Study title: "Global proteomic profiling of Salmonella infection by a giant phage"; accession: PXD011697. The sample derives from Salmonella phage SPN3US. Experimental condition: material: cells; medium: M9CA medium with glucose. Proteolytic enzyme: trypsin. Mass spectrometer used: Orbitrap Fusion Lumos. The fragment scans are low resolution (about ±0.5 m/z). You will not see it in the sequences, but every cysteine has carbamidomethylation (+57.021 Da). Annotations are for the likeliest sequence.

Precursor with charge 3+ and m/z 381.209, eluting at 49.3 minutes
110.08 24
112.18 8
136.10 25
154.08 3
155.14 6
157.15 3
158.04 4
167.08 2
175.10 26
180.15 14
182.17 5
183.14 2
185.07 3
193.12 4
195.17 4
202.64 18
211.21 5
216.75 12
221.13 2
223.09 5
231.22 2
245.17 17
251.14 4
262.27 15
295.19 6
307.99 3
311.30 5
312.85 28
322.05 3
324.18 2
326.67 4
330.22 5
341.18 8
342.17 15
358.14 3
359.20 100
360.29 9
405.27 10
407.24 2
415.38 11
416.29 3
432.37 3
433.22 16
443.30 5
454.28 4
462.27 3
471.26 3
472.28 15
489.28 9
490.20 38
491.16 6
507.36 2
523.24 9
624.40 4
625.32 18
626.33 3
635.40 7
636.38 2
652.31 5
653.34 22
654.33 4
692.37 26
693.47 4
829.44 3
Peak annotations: immonium H at 110.08; immonium Y at 136.10; y1-NH3+ at 158.04; y1+ at 175.10; y3++ at 180.15; b2-H2O+ at 182.17; y2-NH3+ or b5-H2O++ at 245.17; y2+ at 262.27; b3-H2O+ at 295.19; y3-H2O+ at 341.18; y3-NH3+ at 342.17; y3+ at 359.20; y3+ isotope at 360.29; y7++ at 415.38; b4-NH3+ at 433.22; y4-H2O+ at 454.28; y4+ at 472.28; b5-H2O+ at 489.28; b5-NH3+ at 490.20; b5-NH3+ isotope at 491.16; y5+ at 635.40; y5+ isotope at 636.38; b6-H2O+ at 652.31; b6-NH3+ at 653.34; b6-NH3+ isotope at 654.33; y6+ at 692.37; y6+ isotope at 693.47; y7+ at 829.44
Shortlist: {"QALHGYLPSR": "firm"}
Modified residues: none; Formula: C51H80N16O14; Calculated monoisotopic mass: 1140.6040 Da; Backbone bonds with an ion: 7 of 9; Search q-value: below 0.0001; Measured neutral mass: 1140.605 Da; Residues whose order the peaks leave open: Q1-L3